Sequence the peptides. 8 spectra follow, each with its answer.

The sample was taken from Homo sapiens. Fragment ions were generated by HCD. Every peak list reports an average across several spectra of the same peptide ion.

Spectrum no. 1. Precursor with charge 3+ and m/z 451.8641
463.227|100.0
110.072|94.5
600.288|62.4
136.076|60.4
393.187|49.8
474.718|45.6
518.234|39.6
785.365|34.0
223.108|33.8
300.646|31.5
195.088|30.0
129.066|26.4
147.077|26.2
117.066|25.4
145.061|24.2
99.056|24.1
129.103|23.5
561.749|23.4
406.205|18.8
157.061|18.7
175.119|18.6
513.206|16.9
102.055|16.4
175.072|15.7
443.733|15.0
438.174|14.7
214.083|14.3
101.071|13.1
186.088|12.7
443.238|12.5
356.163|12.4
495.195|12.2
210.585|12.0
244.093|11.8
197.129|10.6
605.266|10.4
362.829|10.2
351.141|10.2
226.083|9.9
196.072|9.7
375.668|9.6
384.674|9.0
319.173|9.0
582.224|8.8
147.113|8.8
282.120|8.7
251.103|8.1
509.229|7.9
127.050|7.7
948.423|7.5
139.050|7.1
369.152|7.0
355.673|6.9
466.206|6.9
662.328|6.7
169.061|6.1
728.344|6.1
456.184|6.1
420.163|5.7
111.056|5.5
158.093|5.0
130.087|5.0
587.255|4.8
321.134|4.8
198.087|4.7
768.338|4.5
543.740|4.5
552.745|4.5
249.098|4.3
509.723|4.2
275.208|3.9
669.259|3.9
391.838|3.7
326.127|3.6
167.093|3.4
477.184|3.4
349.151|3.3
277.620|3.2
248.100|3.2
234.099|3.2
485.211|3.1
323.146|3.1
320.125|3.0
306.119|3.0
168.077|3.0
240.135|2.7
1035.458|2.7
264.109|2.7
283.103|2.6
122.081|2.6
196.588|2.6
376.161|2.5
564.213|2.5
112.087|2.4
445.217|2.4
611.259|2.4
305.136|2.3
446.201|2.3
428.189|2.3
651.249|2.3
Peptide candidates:
1. GSSSSYGQHGSGSR [0.99]
Fragment assignments:
101.07,imm(Q)
110.07,imm(H)
112.09,imm(R-17)
117.07,a(2)
127.05,b(2)-18
136.08,imm(Y)
145.06,b(2)
147.08,int. SS-28
157.06,int. SS-18
158.09,y(1)-17
167.09,int. HG-28
175.07,int. SS
175.12,y(1)
186.09,int. GQ
195.09,int. HG
214.08,b(3)-18
223.11,int. SY-28
251.10,int. SY
264.11,int. HGS-18
282.12,int. HGS
300.65,y(6)^2+
319.17,y(3)
323.15,int. GQH
349.15,int. YGQ
355.67,y(7)-18^2+
356.16,y(7)-17^2+
384.67,y(8)-17^2+
393.19,y(8)^2+
406.21,y(4)
445.22,y(5)-18
463.23,y(5)
466.21,y(9)-17^2+
474.72,y(9)^2+
509.23,y(10)-18^2+
509.72,y(10)-17^2+
518.23,y(10)^2+
552.75,y(11)-18^2+
561.75,y(11)^2+
600.29,y(6)
605.27,y(12)^2+
728.34,y(7)
768.34,y(8)-17
785.37,y(8)
948.42,y(9)
1035.46,y(10)

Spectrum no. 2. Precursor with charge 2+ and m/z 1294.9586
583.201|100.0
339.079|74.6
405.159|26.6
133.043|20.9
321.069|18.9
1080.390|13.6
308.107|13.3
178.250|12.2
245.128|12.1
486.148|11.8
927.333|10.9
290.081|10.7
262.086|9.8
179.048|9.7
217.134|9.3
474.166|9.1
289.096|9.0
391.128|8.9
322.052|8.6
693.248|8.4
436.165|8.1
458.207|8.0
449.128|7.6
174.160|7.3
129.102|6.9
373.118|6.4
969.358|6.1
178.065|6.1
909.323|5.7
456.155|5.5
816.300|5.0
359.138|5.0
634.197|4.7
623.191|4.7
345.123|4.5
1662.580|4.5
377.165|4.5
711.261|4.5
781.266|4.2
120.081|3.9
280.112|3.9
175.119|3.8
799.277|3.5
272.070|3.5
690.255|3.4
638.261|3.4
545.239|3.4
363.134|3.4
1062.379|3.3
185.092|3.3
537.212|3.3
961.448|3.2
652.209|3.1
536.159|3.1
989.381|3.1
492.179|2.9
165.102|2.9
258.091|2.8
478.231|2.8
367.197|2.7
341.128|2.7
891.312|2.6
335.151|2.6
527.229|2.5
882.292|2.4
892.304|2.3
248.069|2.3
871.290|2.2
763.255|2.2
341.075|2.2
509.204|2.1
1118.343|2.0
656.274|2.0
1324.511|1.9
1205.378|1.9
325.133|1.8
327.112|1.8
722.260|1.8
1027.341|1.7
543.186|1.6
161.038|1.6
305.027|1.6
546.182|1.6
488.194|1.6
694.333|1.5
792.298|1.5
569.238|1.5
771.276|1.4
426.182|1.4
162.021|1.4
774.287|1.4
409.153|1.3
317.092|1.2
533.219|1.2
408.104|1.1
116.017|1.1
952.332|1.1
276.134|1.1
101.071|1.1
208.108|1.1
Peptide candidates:
1. C[+57.0215]ETTC[+57.0215]FQPTC[+57.0215]VSSC[+57.0215]C[+57.0215]QPFC[+57.0215]C[+57.0215] [0.99]
Fragment assignments:
101.07,imm(Q)
120.08,imm(F)
133.04,a(1)
161.04,y(1)-18
179.05,y(1)
217.13,int. PF-28
245.13,int. PF
248.07,int. SC[+57.0215]
262.09,a(2)
272.07,b(2)-18
276.13,int. FQ
280.11,int. C[+57.0215]F-28
289.10,int. C[+57.0215]Q
290.08,b(2)
308.11,int. C[+57.0215]F
321.07,y(2)-18
339.08,y(2)
341.13,int. PTC[+57.0215]-18
359.14,int. PTC[+57.0215]
363.13,a(3)
373.12,b(3)-18
391.13,b(3)
405.16,int. PFC[+57.0215]
408.10,int. SC[+57.0215]C[+57.0215]
409.15,int. TC[+57.0215]F
436.17,int. C[+57.0215]FQ
449.13,int. C[+57.0215]C[+57.0215]Q
458.21,int. PTC[+57.0215]V
474.17,b(4)-18
486.15,y(3)
492.18,b(4)
533.22,int. C[+57.0215]FQP
536.16,int. SC[+57.0215]C[+57.0215]Q
537.21,int. TC[+57.0215]FQ
545.24,int. PTC[+57.0215]VS
546.18,int. C[+57.0215]C[+57.0215]QP
583.20,y(4)
634.20,b(5)-18
652.21,b(5)
711.26,y(5)
771.28,a(6)
781.27,b(6)-18
799.28,b(6)
871.29,y(6)
909.32,b(7)-18
927.33,b(7)
1118.34,y(8)
1205.38,y(9)
1662.58,y(13)

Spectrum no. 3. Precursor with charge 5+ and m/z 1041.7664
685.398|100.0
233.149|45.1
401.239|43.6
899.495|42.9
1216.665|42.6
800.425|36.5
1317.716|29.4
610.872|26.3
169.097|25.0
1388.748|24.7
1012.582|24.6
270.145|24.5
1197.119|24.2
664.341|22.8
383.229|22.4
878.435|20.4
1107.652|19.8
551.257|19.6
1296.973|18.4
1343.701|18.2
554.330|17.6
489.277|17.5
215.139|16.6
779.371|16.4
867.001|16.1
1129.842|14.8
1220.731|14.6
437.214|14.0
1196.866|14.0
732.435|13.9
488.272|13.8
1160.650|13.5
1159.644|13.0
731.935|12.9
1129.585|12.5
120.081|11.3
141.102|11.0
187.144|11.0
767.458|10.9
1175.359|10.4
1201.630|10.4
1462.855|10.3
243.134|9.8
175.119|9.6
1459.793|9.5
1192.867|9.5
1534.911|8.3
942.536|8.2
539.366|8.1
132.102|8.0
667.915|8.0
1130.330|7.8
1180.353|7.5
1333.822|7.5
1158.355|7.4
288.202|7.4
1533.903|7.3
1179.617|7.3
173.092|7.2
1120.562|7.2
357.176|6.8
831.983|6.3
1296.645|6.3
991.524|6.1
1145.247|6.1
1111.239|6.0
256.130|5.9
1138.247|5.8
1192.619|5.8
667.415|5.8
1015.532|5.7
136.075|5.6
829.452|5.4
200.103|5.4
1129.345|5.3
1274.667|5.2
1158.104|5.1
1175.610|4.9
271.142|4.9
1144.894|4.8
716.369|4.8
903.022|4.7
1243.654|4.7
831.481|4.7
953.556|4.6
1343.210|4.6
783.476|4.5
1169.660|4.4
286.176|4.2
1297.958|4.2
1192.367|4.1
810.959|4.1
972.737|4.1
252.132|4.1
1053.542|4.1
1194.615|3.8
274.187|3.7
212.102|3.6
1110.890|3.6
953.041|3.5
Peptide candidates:
1. GIYNETTKQKLGIYEAM[+15.9949]KIGLVRPGTALELLEAQAATGFIVDPVSNLR [0.90]
Fragment assignments:
120.08,imm(F)
136.08,imm(Y)
175.12,y(1)
256.13,int. PGT
271.14,int. AQA
286.18,int. TAL
288.20,y(2)
489.28,y(4)
685.40,y(6)
800.43,y(7)
899.50,y(8)
1012.58,y(9)
1159.64,y(10)
1160.65,y(10) M+1
1216.67,y(11)
1317.72,y(12)
1388.75,y(13)
1459.79,y(14)

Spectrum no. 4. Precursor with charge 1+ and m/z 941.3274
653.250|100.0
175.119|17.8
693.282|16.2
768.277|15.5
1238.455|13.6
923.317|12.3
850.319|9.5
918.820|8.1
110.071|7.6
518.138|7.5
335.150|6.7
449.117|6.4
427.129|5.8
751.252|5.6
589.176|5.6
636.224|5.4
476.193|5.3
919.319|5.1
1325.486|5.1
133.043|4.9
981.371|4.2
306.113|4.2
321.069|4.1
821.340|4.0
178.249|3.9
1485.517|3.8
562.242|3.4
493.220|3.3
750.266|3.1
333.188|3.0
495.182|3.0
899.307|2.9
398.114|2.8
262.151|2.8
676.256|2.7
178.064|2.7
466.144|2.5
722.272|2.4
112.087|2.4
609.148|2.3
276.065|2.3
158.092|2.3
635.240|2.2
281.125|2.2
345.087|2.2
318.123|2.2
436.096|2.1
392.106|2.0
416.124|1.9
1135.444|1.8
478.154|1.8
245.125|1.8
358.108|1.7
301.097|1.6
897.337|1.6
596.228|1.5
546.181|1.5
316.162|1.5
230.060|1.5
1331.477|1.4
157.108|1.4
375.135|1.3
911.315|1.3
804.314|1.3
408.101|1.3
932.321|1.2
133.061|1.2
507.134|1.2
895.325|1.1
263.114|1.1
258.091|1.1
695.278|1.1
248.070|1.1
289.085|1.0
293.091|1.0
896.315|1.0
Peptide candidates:
1. [+42.0106]-MDC[+57.0215]C[+57.0215]ASR [0.99]
Fragment assignments:
112.09,imm(R-17)
133.04,imm(C(cam))
157.11,y(1)-18
175.12,y(1)
248.07,int. DC[+57.0215]-28
262.15,y(2)
276.07,int. DC[+57.0215]
289.09,b(2)
321.07,int. C[+57.0215]C[+57.0215]
333.19,y(3)
392.11,int. C[+57.0215]C[+57.0215]A
436.10,int. DC[+57.0215]C[+57.0215]
449.12,b(3)
476.19,y(4)-17
493.22,y(4)
507.13,int. DC[+57.0215]C[+57.0215]A
609.15,b(4)
635.24,y(5)-18
636.22,y(5)-17
653.25,y(5)
750.27,y(6)-18
751.25,y(6)-17
768.28,y(6)
923.32,precursor-18

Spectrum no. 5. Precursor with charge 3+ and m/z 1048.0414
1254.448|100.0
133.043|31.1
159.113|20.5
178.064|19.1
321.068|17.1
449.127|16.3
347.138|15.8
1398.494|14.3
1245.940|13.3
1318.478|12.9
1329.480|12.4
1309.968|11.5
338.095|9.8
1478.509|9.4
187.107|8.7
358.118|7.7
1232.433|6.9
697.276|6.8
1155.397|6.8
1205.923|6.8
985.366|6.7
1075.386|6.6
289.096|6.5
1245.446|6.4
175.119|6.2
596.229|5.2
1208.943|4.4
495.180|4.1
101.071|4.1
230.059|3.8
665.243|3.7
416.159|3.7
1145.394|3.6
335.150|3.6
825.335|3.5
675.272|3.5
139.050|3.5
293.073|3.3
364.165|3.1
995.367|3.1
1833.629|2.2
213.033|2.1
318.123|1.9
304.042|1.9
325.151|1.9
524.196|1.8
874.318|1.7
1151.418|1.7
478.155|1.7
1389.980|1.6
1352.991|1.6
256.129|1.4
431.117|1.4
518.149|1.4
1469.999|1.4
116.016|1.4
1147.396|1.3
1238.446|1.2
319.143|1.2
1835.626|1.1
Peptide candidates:
1. SVC[+57.0215]C[+57.0215]QPTC[+57.0215]C[+57.0215]RPSC[+57.0215]C[+57.0215]PSC[+57.0215]C[+57.0215]QTTC[+57.0215]C[+57.0215]R [0.99]
Fragment assignments:
101.07,imm(Q)
133.04,imm(C(cam))
159.11,a(2)
175.12,y(1)
187.11,b(2)
289.10,int. C[+57.0215]Q
293.07,int. C[+57.0215]C[+57.0215]-28
318.12,y(2)-17
319.14,a(3)
321.07,int. C[+57.0215]C[+57.0215]
335.15,y(2)
347.14,b(3)
449.13,int. C[+57.0215]C[+57.0215]Q
478.16,y(3)-17
495.18,y(3)
596.23,y(4)
665.24,y(10)^2+
675.27,int. PTC[+57.0215]C[+57.0215]R
697.28,y(5)
825.34,y(6)
985.37,y(7)
995.37,y(15)^2+
1075.39,y(16)^2+
1145.39,y(8)
1155.40,y(17)^2+
1205.92,y(18)^2+
1232.43,y(9)
1245.45,y(19)-18^2+
1245.94,y(19)-17^2+
1254.45,y(19)^2+
1309.97,y(20)-17^2+
1318.48,y(20)^2+
1329.48,y(10)
1389.98,y(21)-17^2+
1398.49,y(21)^2+
1470.00,y(22)-17^2+
1478.51,y(22)^2+
1833.63,y(14)

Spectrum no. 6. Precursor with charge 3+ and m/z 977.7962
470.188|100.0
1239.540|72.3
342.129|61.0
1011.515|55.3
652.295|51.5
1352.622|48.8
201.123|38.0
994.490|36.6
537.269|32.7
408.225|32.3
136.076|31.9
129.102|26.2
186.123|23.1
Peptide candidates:
1. LDDQIQANLPDEQVLSEEEIDENFK [0.90]
Fragment assignments:
129.10,y(1)-18
201.12,a(2)
342.13,int. PDE
408.23,y(3)
470.19,int. PDEQ
537.27,y(4)
652.30,y(5)
994.49,b(9)-17
1011.52,b(9)
1239.54,y(10)

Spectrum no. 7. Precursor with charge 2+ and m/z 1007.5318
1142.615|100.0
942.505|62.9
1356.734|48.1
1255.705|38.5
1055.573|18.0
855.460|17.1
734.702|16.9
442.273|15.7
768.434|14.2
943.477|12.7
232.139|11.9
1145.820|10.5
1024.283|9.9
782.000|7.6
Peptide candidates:
1. ASNGNTLTISISSPASAPIGR [0.90]
Fragment assignments:
232.14,y(2)
442.27,y(4)
768.43,y(8)
855.46,y(9)
942.51,y(10)
1055.57,y(11)
1142.62,y(12)
1255.71,y(13)
1356.73,y(14)

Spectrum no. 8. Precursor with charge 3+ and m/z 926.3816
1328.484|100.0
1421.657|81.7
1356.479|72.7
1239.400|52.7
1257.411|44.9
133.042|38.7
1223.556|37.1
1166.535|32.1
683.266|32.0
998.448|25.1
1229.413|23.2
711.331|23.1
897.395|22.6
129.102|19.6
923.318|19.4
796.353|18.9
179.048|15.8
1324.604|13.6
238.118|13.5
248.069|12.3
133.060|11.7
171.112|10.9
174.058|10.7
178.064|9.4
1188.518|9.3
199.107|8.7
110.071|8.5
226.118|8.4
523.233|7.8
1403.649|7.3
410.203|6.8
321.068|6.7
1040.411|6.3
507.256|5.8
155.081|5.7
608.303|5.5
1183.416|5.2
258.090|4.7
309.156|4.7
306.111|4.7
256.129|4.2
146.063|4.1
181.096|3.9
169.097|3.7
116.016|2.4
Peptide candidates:
1. [+42.0106]-MDC[+57.0215]C[+57.0215]ASRSC[+57.0215]SVPTGPATTIC[+57.0215]SSDKS [0.99]
Fragment assignments:
133.04,imm(C(cam))
146.06,a(1)
155.08,int. GP
169.10,int. PA
171.11,int. PT-28
174.06,b(1)
181.10,int. PT-18
199.11,int. PT
226.12,int. GPA
238.12,int. PTG-18
248.07,int. SC[+57.0215]
256.13,int. PTG
321.07,int. C[+57.0215]C[+57.0215]
523.23,y(5)
683.27,y(6)
711.33,y(14)^2+
796.35,y(7)
897.40,y(8)
923.32,b(7)
998.45,y(9)
1166.54,y(11)
1223.56,y(12)
1229.41,a(10)
1239.40,b(10)-18
1257.41,b(10)
1324.60,y(13)
1328.48,a(11)
1356.48,b(11)
1403.65,y(14)-18
1421.66,y(14)